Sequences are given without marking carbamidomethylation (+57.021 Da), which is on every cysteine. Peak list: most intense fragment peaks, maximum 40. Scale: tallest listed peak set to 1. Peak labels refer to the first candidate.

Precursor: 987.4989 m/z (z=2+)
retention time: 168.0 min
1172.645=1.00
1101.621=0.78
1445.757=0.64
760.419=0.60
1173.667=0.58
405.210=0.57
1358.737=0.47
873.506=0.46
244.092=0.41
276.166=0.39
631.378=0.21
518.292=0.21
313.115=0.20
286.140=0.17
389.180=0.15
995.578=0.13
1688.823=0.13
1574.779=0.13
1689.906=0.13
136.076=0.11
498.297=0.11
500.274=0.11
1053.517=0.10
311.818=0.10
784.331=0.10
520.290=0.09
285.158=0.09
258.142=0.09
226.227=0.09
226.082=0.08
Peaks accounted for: internal NE-H2O (226.082), internal NE (244.092), a(3) (258.142), y(2) (276.166), internal GIN (285.158), b(3) (286.140), y(3) (405.210), y(4)-H2O (500.274), y(4) (518.292), y(5) (631.378), y(6) (760.419), b(7)-H2O (784.331), y(7) (873.506), y(9) (1101.621), y(10) (1172.645), y(11) (1358.737), y(12) (1445.757), y(13) (1574.779), y(14) (1688.823)
Likeliest peptide: DGINESWADLLELIETR - 99%
Chemical formula: C86H136N22O31; Theoretical neutral mass: 1972.9742 Da; Backbone bonds with an ion: 12 of 16; Protein match: Spectrin beta chain (NEMVEDRAFT_v1g165235, A7S1C0); Precursor neutral mass: 1972.983 Da

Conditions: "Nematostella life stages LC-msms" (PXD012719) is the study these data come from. The sample material stems from Nematostella vectensis. The enzyme used for digestion was trypsin. The spectra come from Q Exactive, and fragmentation was by HCD.